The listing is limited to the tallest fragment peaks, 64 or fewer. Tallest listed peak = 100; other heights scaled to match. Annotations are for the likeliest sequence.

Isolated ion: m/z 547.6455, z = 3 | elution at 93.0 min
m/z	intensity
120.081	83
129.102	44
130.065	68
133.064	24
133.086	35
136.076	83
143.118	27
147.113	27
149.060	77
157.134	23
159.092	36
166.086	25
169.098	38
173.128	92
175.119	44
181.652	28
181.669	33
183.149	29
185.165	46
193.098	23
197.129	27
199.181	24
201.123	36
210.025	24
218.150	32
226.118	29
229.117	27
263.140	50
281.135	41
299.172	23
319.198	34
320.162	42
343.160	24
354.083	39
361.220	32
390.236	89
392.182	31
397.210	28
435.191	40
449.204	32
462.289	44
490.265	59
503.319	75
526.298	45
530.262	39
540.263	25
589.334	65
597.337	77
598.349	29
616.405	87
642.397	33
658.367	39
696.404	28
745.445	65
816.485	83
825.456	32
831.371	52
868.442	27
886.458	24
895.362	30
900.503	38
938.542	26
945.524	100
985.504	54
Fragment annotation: y1+ 147.113; y2+ 218.150; y3+ 319.198; y4+ 390.236; y5+ 503.319; y6+ 616.405; y7+ 745.445; y8+ 816.485; y9+ 945.524; b5+ 526.298; b6+ 597.337; b7+ 696.404; b8+ 825.456; y1-H2O+ 129.102; y2-NH3+ 201.123; a2+ 185.165; internal-QAV 299.172
Proposed sequence: LVGQQAVEAELLATAK
Conf.: almost certain
Modified residues: none; Elemental formula: C72H125N19O24; Theoretical neutral mass: 1639.9145 Da; Intensity explained: 33%; Backbone bonds with an ion: 11 of 15; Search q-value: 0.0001; Source protein: DNA polymerase III subunit delta' (Rv3644c, O06363); Position in protein: 8-23; Neutral mass: 1639.915 Da; Order not fixed by the main ion series: L1-Q5

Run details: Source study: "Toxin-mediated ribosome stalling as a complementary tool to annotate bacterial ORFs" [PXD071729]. organism=Mycobacterium tuberculosis H37Rv. The protein sample was treated with trypsin for digestion. Measurements were performed with Orbitrap Eclipse as the instrument.